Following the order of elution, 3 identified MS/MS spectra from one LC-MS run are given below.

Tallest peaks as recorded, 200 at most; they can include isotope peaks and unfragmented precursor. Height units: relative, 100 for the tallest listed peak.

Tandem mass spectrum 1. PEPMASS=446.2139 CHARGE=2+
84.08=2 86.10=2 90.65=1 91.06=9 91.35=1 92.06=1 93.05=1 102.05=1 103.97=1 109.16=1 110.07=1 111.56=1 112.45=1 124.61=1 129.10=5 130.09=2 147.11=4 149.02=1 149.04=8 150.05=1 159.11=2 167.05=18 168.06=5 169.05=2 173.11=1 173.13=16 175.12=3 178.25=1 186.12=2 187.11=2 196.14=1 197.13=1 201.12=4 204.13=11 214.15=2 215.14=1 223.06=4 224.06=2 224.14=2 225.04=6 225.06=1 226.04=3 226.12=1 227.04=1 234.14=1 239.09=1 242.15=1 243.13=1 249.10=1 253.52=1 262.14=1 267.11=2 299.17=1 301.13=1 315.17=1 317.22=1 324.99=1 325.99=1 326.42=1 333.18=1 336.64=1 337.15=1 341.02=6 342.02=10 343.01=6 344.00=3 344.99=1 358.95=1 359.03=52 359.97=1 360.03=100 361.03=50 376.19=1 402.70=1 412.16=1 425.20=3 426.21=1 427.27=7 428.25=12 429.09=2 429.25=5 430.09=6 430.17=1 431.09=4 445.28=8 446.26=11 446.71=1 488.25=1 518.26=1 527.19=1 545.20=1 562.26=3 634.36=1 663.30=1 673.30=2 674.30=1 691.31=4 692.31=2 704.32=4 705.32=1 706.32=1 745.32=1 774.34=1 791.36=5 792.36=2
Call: SLEHYDK, probability 90%
Calculated mass: 890.4134 Da
Matched intensity: 13%
Cleavages seen: 6 of 6
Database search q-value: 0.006
Identified fragments:
- a2, 173.13
- y1-H2O, 129.10
- y1, 147.11
- y5, 691.31
- b2, 201.12
- y3, 425.20
- y4, 562.26
- y5-H2O, 673.30
- y1-NH3, 130.09
- imm K-NH3, 84.08
- y5 isotope, 692.31
- imm L/I, 86.10
- imm H, 110.07
- y5-H2O++, 337.15
- y6++, 402.70
- y2, 262.14
- y5-H2O isotope, 674.30
- b6, 745.32
- imm E, 102.05
- y3 isotope, 426.21

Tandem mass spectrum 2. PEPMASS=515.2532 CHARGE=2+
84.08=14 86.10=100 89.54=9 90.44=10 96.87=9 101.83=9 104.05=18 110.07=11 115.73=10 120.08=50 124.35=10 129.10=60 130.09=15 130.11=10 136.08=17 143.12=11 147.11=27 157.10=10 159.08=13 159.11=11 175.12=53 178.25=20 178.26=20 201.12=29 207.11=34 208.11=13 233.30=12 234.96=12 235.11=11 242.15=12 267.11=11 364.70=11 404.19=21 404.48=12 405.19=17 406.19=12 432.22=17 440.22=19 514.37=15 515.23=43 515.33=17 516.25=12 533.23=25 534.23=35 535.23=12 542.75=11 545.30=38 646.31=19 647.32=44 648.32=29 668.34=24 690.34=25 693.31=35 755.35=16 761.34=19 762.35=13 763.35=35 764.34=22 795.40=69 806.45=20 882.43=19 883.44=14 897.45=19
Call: FSSYLQER, probability 95%
Calculated mass: 1028.4927 Da
Matched intensity: 30%
Cleavages seen: 5 of 7
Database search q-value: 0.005
Identified fragments:
- imm L/I, 86.10
- y6, 795.40
- y1, 175.12
- imm F, 120.08
- y4, 545.30
- a2, 207.11
- y7, 882.43
- y3, 432.22
- imm Y, 136.08
- y7 isotope, 883.44
- b2, 235.11

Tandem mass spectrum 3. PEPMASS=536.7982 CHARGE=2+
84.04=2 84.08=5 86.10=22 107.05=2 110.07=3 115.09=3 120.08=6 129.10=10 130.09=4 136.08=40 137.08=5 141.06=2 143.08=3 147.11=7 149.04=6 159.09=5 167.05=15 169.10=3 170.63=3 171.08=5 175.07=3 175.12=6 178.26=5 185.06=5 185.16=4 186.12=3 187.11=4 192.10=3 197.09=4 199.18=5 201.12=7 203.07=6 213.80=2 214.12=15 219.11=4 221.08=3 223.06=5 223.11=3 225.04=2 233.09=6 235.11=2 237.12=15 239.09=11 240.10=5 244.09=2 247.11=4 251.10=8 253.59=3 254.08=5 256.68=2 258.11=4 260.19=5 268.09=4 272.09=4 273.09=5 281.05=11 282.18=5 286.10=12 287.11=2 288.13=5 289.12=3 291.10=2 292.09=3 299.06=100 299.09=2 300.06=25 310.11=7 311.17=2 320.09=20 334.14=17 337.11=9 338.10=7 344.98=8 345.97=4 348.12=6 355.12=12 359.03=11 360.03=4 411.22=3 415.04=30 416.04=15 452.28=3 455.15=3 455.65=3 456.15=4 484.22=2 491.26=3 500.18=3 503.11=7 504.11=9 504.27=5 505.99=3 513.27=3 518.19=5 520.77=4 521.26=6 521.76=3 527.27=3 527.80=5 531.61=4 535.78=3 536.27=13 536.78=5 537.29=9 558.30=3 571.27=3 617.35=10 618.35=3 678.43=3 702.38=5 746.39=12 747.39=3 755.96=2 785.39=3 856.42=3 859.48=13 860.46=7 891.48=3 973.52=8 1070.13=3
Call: VNIELEDLK, probability 99%
Calculated mass: 1071.5812 Da
Matched intensity: 16%
Cleavages seen: 7 of 8
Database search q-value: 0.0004
Identified fragments:
- imm L/I, 86.10
- b2, 214.12
- y7, 859.48
- y6, 746.39
- y1-H2O, 129.10
- y5, 617.35
- y8, 973.52
- y1, 147.11
- imm K-NH3, 84.08
- y2, 260.19
- prec-H2O++, 527.80
- y4, 504.27
- b2-NH3, 197.09
- y1-NH3, 130.09
- a2, 186.12
- y5 isotope, 618.35
- y6 isotope, 747.39
- imm E-H2O, 84.04

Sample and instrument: Experimental condition: organism: Saccharomyces cerevisiae. Digested with trypsin. Fragmentation | HCD.